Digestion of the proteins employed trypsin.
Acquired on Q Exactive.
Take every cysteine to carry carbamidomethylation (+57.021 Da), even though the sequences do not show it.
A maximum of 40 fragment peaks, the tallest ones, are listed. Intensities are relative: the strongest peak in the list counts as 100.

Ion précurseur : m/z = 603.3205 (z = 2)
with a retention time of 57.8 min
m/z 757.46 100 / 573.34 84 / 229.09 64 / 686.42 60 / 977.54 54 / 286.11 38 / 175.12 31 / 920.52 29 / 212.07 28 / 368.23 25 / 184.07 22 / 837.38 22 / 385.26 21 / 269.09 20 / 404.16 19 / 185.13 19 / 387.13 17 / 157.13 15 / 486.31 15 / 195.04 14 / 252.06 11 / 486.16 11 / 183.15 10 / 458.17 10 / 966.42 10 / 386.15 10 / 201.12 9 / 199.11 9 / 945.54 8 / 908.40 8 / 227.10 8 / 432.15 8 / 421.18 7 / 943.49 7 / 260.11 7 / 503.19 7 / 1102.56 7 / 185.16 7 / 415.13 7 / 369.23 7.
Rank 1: NNGYAISTPIR
Conf.: firm
Modifications: none; Theoretical neutral mass: 1204.6200 Da; Intensity explained: 73%; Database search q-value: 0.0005; Neutral mass: 1204.626 Da; Order not shown by the fragments: P9-I10
Ion assignments:
- 157.13: internal-AI-CO
- 175.12: y1
- 185.13: internal-AI
- 199.11: internal-TP
- 201.12: internal-IS
- 212.07: b2-NH3
- 229.09: b2
- 269.09: b3-NH3
- 286.11: b3
- 368.23: y3-NH3
- 385.26: y3
- 432.15: b4-NH3
- 486.31: y4
- 503.19: b5-NH3
- 573.34: y5
- 686.42: y6
- 757.46: y7
- 920.52: y8
- 977.54: y9